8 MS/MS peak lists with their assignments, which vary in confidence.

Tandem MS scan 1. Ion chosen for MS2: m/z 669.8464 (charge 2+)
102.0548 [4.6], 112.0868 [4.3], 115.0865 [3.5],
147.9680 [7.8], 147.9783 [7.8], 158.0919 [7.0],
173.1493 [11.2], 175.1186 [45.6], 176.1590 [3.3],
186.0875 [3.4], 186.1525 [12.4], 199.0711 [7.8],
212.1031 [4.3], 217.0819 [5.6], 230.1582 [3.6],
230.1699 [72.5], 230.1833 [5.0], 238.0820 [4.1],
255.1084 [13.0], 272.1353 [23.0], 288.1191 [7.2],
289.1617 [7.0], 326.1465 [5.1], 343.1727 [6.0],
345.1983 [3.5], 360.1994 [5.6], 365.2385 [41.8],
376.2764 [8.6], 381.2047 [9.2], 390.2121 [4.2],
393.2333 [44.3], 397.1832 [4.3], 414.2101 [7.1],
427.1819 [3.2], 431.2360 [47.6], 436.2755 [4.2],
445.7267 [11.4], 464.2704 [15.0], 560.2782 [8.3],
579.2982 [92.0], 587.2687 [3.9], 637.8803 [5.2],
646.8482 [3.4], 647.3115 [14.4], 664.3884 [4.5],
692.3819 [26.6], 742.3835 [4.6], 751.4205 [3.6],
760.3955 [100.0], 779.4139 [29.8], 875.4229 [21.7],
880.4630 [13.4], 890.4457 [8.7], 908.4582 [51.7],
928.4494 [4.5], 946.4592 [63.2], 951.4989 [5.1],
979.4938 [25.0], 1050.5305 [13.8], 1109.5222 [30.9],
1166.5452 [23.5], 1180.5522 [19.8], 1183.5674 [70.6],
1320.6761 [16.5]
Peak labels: no ion series assigned
Sequence: not identified

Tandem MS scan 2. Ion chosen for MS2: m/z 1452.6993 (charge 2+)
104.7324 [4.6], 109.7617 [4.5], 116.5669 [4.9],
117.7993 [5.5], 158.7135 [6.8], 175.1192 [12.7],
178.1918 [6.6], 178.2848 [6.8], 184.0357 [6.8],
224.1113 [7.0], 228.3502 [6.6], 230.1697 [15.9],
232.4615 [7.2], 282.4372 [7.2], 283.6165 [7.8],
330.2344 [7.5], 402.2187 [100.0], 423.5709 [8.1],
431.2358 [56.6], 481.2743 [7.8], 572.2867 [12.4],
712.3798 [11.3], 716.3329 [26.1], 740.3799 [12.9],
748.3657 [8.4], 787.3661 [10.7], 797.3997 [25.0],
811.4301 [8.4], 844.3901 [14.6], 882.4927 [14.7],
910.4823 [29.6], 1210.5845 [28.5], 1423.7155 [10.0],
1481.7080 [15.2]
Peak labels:
| m/z | ion |
|---|---|
| 175.12 | y_1 |
| 431.24 | y_4 |
| 716.33 | y_7 |
| 787.37 | y_8 |
| 844.39 | y_9 |
| 1210.58 | y_13 |
| 1481.71 | y_16 |
| 402.22 | b_2 |
| 572.29 | b_4 |
| 740.38 | b_6 |
| 797.40 | b_7 |
| 910.48 | b_8 |
| 1423.72 | b_14 |
| 712.38 | a_6 |
| 882.49 | a_8 |
| 230.17 | intact tag |
Sequence: (+229.16)-GDP(+15.99)GPAGLP(+15.99)GSQGAP(+15.99)GTP(+15.99)GPVGAP(+15.99)GDAGQR
Conf.: doubtful, 35%

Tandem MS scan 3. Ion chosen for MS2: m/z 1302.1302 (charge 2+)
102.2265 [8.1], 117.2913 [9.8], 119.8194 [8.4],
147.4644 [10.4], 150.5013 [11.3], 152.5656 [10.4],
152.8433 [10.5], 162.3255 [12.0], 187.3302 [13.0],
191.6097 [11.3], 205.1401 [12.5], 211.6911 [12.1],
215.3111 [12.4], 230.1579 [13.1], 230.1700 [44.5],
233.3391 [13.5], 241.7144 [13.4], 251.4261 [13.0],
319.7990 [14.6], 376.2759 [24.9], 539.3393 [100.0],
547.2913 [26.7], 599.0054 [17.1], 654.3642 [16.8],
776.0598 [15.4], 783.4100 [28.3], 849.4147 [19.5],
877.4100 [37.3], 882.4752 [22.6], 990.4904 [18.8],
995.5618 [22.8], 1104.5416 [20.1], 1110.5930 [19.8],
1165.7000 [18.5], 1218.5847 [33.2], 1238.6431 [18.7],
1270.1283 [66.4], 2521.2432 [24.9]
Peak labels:
| m/z | ion |
|---|---|
| 376.28 | y_1 |
| 539.34 | y_2 |
| 654.36 | y_3 |
| 783.41 | y_4 |
| 882.48 | y_5 |
| 995.56 | y_6 |
| 1110.59 | y_7 |
| 1238.64 | y_8 |
| 547.29 | b_3 |
| 877.41 | b_6 |
| 990.49 | b_7 |
| 1104.54 | b_8 |
| 1218.58 | b_9 |
| 849.41 | a_6 |
| 1270.13 | precursor-CH4SO++ |
| 230.17 | intact tag |
Sequence: (+229.16)-TSQ(+0.98)NSELNNM(+15.99)QDLVEDYK(+229.16)
Conf.: fairly confident, 85%
Other contenders: (+229.16)-TSQN(+0.98)SELNNM(+15.99)QDLVEDYK(+229.16), doubtful, 10%
Elemental formula: C103[13C]8H177N25[15N]2O42S; Precursor mass error: -0.6 ppm

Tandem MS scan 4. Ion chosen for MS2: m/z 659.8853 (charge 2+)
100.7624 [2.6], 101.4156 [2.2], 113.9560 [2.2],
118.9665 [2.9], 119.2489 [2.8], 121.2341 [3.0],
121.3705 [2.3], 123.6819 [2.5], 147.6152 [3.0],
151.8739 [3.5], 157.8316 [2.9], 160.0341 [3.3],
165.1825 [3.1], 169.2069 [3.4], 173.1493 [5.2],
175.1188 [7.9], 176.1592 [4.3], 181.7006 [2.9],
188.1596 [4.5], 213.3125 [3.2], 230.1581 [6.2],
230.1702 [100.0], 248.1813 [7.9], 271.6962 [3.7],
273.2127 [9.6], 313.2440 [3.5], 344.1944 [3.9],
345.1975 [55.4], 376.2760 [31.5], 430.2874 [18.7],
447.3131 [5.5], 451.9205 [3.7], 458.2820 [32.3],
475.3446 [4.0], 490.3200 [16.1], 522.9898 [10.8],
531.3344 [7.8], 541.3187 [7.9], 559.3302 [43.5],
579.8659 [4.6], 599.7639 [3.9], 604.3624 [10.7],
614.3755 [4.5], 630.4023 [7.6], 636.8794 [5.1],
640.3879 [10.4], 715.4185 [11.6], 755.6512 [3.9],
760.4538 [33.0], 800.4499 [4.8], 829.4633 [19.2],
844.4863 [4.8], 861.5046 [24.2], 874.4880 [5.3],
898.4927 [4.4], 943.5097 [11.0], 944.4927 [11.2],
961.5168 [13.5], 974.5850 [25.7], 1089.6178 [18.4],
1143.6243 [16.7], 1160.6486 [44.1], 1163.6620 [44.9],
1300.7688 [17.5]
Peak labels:
| m/z | ion |
|---|---|
| 376.28 | y_1 |
| 490.32 | y_2 |
| 604.36 | y_3 |
| 760.45 | y_5 |
| 861.50 | y_6 |
| 974.59 | y_7 |
| 345.20 | b_1 |
| 458.28 | b_2 |
| 559.33 | b_3 |
| 715.42 | b_5 |
| 829.46 | b_6 |
| 943.51 | b_7 |
| 541.32 | b_3-H2O |
| 640.39 | b_4-H2O |
| 430.29 | a_2 |
| 531.33 | a_3 |
| 230.17 | intact tag |
Sequence: (+229.16)-DLTVGNNK(+229.16)
Conf.: fairly confident, 90%
Elemental formula: C51[13C]8H101N13[15N]2O18; Precursor mass error: -7.4 ppm; Termini: one end was not made by the enzyme

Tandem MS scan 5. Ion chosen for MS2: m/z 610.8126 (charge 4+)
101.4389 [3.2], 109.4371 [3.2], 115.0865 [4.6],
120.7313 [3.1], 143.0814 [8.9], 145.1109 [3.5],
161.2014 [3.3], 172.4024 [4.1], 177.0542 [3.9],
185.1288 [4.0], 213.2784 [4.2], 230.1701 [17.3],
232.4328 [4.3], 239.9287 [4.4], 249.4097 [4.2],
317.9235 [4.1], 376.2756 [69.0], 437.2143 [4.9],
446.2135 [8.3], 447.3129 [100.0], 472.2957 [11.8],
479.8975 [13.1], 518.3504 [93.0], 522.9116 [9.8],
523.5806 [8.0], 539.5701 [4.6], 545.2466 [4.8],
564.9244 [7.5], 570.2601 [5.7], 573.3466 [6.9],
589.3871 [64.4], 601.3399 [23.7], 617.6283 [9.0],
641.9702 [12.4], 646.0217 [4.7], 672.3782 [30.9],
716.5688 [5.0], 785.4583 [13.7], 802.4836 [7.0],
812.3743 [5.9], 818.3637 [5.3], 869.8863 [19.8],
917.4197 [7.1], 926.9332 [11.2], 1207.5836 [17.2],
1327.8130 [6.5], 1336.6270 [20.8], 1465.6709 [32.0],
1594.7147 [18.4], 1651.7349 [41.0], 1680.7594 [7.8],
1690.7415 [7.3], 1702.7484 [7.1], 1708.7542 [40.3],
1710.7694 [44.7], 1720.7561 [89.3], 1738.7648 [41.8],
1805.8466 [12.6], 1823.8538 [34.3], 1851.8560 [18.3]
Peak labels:
| m/z | ion |
|---|---|
| 376.28 | y_1 |
| 447.31 | y_2 |
| 518.35 | y_3 |
| 589.39 | y_4 |
| 472.30 | b_2 |
| 601.34 | b_3 |
| 672.38 | b_4 |
| 785.46 | b_5 |
| 1336.63 | b_10 |
| 1465.67 | b_11 |
| 1594.71 | b_12 |
| 1651.73 | b_13 |
| 1738.76 | b_14 |
| 1851.86 | b_15 |
| 1720.76 | b_14-H2O |
| 573.35 | a_3 |
| 1710.77 | a_14 |
| 1823.85 | a_15 |
| 115.09 | internal AA-CO |
| 143.08 | internal AA |
| 185.13 | internal AL |
| 230.17 | intact tag |
Sequence: (+229.16)-LEEALNAAQEEEGSLAAAK(+229.16) plus a calcium ion in place of two protons (+37.947 Da), site not determined
Conf.: fairly confident, 90%

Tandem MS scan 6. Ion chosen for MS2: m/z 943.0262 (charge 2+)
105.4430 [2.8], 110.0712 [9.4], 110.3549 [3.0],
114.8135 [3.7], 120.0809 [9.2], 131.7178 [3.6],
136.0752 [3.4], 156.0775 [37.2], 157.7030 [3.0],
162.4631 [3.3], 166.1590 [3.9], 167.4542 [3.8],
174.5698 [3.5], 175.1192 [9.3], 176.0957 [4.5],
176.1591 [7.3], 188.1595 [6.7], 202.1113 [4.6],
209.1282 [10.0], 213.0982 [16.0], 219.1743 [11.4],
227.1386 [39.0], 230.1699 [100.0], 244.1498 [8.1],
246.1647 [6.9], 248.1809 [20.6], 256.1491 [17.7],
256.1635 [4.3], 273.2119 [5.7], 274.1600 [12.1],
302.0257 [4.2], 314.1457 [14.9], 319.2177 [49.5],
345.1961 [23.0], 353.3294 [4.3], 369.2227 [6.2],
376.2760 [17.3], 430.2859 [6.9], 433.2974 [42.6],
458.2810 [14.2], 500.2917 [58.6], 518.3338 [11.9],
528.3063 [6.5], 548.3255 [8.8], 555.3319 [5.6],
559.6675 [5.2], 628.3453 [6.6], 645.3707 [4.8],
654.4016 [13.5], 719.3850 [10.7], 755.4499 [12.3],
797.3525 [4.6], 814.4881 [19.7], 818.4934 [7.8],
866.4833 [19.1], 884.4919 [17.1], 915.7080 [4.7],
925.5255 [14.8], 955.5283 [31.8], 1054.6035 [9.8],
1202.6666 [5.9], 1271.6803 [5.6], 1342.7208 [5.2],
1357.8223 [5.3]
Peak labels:
| m/z | ion |
|---|---|
| 156.08 | y_1 |
| 213.10 | y_2 |
| 314.15 | y_3 |
| 345.20 | b_1 |
| 458.28 | b_2 |
| 555.33 | b_3 |
| 654.40 | b_4 |
| 755.45 | b_5 |
| 884.49 | b_6 |
| 955.53 | b_7 |
| 1054.60 | b_8 |
| 866.48 | b_6-H2O |
| 430.29 | a_2 |
| 110.07 | Imm-H |
| 120.08 | Imm-F |
| 230.17 | intact tag |
Sequence: (+229.16)-DLPVTEAVFSALVTGH
Conf.: fairly confident, 90%
Elemental formula: C83[13C]4H138N19[15N]O26; Precursor mass error: +9.7 ppm; Termini: one end was not made by the enzyme

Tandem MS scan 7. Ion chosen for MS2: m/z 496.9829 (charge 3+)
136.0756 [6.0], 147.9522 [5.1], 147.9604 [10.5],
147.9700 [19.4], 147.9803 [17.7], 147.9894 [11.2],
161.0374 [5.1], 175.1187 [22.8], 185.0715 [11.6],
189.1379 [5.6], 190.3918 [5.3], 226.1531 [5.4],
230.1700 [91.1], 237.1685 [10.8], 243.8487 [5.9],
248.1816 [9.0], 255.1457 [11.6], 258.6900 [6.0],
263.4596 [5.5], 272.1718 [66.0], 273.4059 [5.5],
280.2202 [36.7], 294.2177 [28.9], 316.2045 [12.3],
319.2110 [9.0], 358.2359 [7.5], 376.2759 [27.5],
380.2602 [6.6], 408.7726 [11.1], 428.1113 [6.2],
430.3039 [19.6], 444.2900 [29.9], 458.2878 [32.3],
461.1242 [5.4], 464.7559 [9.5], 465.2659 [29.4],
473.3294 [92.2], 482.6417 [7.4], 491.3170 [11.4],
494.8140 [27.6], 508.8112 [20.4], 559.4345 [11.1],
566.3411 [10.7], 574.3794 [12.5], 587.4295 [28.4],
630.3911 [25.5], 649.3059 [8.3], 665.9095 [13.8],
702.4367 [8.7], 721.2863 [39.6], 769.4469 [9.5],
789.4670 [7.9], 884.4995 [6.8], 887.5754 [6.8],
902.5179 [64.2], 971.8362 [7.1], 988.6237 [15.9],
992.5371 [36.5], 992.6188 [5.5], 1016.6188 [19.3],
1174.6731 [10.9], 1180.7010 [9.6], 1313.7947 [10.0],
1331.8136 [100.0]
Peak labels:
| m/z | ion |
|---|---|
| 376.28 | y_1 |
| 473.33 | y_2 |
| 237.17 | y_2++ |
| 574.38 | y_3 |
| 702.44 | y_5 |
| 789.47 | y_6 |
| 902.52 | y_7 |
| 587.43 | b_1 |
| 294.22 | b_1++ |
| 458.29 | b_5++ |
| 1016.62 | b_6 |
| 508.81 | b_6++ |
| 884.50 | y_7-H2O |
| 559.43 | a_1 |
| 988.62 | a_6 |
| 230.17 | intact tag |
Sequence: (+229.16)-K(+229.16)P(+15.99)SGATPK(+229.16)
Conf.: fairly confident, 90%
Elemental formula: C58[13C]12H120N13[15N]3O18; Precursor mass error: -0.8 ppm

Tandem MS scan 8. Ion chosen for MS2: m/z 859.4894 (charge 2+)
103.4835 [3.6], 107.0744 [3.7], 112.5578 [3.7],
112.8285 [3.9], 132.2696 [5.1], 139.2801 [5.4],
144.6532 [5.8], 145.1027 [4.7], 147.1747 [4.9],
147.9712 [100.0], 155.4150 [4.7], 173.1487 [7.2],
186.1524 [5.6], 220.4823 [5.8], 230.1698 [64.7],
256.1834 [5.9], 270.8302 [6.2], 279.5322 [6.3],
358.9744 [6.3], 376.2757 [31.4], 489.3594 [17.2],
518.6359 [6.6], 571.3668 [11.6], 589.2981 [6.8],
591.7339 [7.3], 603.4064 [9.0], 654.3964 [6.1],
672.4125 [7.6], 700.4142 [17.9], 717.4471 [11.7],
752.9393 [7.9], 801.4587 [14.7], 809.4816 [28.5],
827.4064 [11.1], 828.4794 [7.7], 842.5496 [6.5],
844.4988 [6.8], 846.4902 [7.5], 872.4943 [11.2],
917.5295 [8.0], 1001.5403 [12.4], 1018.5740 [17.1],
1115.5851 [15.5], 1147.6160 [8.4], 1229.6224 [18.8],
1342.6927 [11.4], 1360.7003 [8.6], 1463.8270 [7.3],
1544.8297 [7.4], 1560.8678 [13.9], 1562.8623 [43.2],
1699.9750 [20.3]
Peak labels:
| m/z | ion |
|---|---|
| 376.28 | y_1 |
| 489.36 | y_2 |
| 603.41 | y_3 |
| 717.45 | y_4 |
| 846.49 | y_5 |
| 917.53 | y_6 |
| 1018.57 | y_7 |
| 1147.62 | y_8 |
| 571.37 | b_2 |
| 700.41 | b_3 |
| 801.46 | b_4 |
| 872.49 | b_5 |
| 1001.54 | b_6 |
| 1115.59 | b_7 |
| 1229.62 | b_8 |
| 1342.69 | b_9 |
| 828.48 | y_5-H2O |
| 672.41 | a_3 |
| 844.50 | a_5 |
| 230.17 | intact tag |
Sequence: (+229.16)-LK(+100.02)ETAENNLK(+229.16)
Conf.: fairly confident, 90%
Elemental formula: C69[13C]8H130N16[15N]2O25; Precursor mass error: -1.2 ppm

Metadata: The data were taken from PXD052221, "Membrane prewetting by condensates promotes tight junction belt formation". Source species: Canis lupus familiaris. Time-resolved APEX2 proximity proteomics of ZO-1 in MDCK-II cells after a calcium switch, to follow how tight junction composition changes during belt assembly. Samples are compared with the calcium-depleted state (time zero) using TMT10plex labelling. Protease for the digest: trypsin. Spectra were acquired on Orbitrap Fusion Lumos.